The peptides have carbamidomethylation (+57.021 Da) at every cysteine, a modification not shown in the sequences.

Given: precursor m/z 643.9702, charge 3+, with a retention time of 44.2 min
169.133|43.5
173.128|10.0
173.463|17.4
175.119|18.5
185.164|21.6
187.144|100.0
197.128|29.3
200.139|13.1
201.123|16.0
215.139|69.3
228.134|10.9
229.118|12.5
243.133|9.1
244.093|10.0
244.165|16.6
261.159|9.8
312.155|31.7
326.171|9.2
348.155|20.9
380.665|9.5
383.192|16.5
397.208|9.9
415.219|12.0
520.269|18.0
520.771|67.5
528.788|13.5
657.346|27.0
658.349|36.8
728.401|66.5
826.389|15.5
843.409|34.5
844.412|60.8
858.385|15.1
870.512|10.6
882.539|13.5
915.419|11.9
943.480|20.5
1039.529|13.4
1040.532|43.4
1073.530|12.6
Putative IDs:
  TLIDSLHEFNPM[+15.9949]M[+15.9949]GHR (0.60)
Peak identities: [(187.14, "a2"), (215.14, "b2"), (197.13, "b2-H2O"), (175.12, "y1"), (826.39, "y14-CH4SO++"), (858.39, "y14++"), (380.67, "y6++")]

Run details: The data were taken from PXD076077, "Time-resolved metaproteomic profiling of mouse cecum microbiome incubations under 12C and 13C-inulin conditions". Digested with trypsin. The instrument in this experiment was Orbitrap Fusion; ions were fragmented by HCD.